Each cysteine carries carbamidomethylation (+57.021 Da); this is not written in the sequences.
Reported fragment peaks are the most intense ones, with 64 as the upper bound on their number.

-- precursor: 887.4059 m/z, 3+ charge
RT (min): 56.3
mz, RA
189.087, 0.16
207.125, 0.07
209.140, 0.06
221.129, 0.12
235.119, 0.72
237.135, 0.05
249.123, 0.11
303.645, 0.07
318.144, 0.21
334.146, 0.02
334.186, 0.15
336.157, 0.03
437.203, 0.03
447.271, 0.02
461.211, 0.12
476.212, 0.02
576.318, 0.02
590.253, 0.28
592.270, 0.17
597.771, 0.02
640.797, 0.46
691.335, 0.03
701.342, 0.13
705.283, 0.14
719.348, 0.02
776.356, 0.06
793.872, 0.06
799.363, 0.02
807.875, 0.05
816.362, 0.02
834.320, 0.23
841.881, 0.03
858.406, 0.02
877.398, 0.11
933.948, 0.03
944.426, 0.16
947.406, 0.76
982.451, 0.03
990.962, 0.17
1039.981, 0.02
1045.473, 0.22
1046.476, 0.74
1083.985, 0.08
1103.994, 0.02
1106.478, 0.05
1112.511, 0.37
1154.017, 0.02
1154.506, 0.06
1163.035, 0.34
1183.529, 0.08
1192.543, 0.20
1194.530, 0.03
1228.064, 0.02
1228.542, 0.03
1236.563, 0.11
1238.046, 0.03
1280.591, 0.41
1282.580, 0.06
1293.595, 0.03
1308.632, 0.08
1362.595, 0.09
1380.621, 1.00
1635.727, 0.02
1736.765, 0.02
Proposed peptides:
#1 STFTGADNIAMRDPHVIEDENGDR	secure, 99%
Monoisotopic mass: 2659.1933 Da
Error: +1.0 ppm
Matched intensity: 86%
Bond coverage: 17 of 23
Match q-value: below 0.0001
Protein match: Levansucrase (ftf, P11701)
Order taken from the database: S1-T2, A6-D7, R12-D13, N21-R24
Peak labels: 189.087 = b2; 207.125 = int PH-CO; 209.140 = int HV-CO; 221.129 = int TF-CO; 235.119 = int PH; 237.135 = int HV; 249.123 = int TF; 318.144 = b3-H2O; 334.186 = int PHV; 336.157 = b3; 437.203 = b4; 447.271 = int PHVI; 461.211 = y4; 476.212 = b5-H2O; 576.318 = int PHVIE; 590.253 = y5; 592.270 = y10++; 640.797 = y11++; 705.283 = y6; 776.356 = y13++; 799.363 = b15-NH3++; 807.875 = b15++; 834.320 = y7; 841.881 = y14++; 877.398 = y15++; 933.948 = y16++; 947.406 = y8; 982.451 = y17-NH3++; 990.962 = y17++; 1046.476 = y9; 1083.985 = y19++; 1103.994 = y20-NH3++; 1112.511 = y20++; 1154.017 = y21-H2O++; 1154.506 = y21-NH3++; 1163.035 = y21++; 1183.529 = y10; 1228.064 = y22-NH3++; 1236.563 = y22++; 1280.591 = y11; 1362.595 = b13-H2O; 1380.621 = b13; 1736.765 = y15-NH3

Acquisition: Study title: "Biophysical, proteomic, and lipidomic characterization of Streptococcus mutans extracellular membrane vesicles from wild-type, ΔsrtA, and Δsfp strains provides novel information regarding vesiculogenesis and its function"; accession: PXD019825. Derived from Streptococcus mutans serotype C. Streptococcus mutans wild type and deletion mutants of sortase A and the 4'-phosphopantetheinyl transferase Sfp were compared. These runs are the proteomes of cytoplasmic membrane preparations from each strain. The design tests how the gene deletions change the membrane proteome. Sample conditions: material: cytoplasmic membrane; medium: Terleckyj defined medium; genotype: srtA deletion. Digestion of the proteins employed trypsin. The spectra were recorded on Q Exactive HF.